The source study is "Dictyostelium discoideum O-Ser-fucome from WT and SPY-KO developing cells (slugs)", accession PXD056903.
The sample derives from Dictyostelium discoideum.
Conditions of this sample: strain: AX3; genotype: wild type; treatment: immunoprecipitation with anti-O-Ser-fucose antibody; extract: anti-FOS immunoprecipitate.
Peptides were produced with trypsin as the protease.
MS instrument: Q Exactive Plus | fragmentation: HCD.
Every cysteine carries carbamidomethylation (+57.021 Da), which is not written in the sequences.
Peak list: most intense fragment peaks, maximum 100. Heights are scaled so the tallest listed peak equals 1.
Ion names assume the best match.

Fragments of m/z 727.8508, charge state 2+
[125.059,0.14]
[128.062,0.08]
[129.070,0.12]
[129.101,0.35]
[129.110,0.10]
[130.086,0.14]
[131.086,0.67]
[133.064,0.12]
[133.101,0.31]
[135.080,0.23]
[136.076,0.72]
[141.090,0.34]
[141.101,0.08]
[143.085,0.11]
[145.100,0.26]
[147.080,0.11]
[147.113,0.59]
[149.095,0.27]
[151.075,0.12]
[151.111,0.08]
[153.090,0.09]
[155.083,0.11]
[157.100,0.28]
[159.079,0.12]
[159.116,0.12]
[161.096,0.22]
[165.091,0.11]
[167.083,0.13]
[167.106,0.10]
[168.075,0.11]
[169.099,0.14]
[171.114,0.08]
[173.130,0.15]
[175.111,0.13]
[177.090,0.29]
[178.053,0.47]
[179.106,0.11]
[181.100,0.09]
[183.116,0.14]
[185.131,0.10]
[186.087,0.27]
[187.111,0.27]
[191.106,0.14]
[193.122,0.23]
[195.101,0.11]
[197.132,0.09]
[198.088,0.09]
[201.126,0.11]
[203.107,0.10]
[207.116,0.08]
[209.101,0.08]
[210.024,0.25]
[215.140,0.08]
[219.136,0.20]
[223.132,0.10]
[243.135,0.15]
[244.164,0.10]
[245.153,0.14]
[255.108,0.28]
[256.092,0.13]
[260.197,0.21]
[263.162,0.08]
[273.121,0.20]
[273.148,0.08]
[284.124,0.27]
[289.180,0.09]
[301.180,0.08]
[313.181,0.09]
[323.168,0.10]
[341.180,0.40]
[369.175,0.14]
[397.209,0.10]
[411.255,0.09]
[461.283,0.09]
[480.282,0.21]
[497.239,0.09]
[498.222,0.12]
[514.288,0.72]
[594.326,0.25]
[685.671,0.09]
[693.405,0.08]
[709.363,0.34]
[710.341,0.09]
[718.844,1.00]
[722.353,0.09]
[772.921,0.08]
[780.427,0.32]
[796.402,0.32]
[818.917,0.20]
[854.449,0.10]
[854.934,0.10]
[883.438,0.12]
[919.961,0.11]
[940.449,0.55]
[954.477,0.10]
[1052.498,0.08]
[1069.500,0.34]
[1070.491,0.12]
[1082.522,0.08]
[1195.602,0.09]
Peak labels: y(1) = 147.11 | y(2) = 260.20 | y(4) = 480.28 | y(5) = 594.33 | y(7) = 780.43 | y(8) = 940.45 | y(9) = 1069.50 | b(2) = 186.09 | b(3) = 273.12 | y(1)-H2O = 129.10 | y(1)-NH3 = 130.09 | b(2)-H2O = 168.08 | b(3)-H2O = 255.11 | b(3)-NH3 = 256.09 | b(4)-NH3 = 369.18 | b(5)-H2O = 497.24 | b(5)-NH3 = 498.22 | precursor-H2O²⁺ = 718.84 | imm(Y) = 136.08
Ranking:
1) QGSLECSVNGYIK, near certain, 99%
Chemical formula: C61H99N17O22S | Mass error: -0.1 ppm | Explained intensity: 32% | Backbone bonds with an ion: 9 of 12 | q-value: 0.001 | Protein: Uncharacterized protein (DDB_G0268640, Q55F46) | Protein positions: 733-745 | Species: Dictyostelium discoideum | Neutral mass: 1453.687 Da | Residues whose order the peaks leave open: Q1-G2, S7-V8, G10-Y11